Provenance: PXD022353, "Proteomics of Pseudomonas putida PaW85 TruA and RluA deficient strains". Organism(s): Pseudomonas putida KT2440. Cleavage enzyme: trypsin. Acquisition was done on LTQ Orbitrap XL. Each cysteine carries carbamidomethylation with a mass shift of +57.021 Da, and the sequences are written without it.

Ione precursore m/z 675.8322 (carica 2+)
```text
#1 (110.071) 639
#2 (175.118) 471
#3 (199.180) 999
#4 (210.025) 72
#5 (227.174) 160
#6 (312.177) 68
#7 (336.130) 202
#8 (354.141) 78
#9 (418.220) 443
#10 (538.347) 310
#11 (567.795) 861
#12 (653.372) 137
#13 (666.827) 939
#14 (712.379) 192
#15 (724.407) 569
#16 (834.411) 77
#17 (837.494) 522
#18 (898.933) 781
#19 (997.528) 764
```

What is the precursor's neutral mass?
In daltons, 1349.650, from (m/z − 1.00728) × 2.

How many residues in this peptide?
It contains 11 residues.

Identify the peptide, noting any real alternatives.
ESHCLADLLHR (99%)

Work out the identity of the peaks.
[(175.118, "y(1)"), (312.177, "y(2)"), (538.347, "y(4)"), (653.372, "y(5)"), (724.407, "y(6)"), (837.494, "y(7)"), (997.528, "y(8)"), (567.795, "y(9)^2"), (354.141, "b(3)"), (336.130, "b(3)-H2O"), (666.827, "parent-H2O^2"), (199.180, "int LL-CO"), (227.174, "int LL"), (110.071, "H immonium")]

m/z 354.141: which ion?
Ion b(3) is the peak at m/z 354.141: the first 3 residues (ESH), charge 1+.

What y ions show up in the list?
y1, y2, y4, y5, y6, y7, y8 and y9.